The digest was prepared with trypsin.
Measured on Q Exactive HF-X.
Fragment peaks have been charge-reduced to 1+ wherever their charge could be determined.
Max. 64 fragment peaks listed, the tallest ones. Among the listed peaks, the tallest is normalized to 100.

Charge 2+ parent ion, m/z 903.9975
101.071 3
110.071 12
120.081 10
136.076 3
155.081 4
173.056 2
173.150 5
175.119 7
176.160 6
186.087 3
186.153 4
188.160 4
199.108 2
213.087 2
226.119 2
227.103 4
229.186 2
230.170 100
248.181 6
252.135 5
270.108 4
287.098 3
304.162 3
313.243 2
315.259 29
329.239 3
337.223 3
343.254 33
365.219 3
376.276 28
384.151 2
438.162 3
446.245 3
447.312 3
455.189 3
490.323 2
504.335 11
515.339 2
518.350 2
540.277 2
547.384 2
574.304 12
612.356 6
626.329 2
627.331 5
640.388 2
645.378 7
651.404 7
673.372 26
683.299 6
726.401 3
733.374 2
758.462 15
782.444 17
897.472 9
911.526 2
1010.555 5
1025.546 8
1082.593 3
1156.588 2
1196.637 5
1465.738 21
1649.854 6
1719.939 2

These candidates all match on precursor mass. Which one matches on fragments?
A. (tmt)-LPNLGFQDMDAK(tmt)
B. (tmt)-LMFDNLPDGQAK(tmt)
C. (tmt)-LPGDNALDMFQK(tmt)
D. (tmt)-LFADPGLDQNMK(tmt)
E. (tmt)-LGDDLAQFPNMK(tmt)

Option C.

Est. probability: 0.99
Interpreted peaks: 101.071 (Q immonium), 120.081 (F immonium), 230.170 (whole tag), 270.108 (int PGD), 287.098 (int GDN), 315.259 (a1), 343.254 (b1), 376.276 (y1), 384.151 (int PGDN), 455.189 (int PGDNA), 504.335 (y2), 612.356 (b4), 651.404 (y3), 726.401 (b5), 782.444 (y4), 897.472 (y5), 1010.555 (y6), 1025.546 (b8), 1156.588 (b9)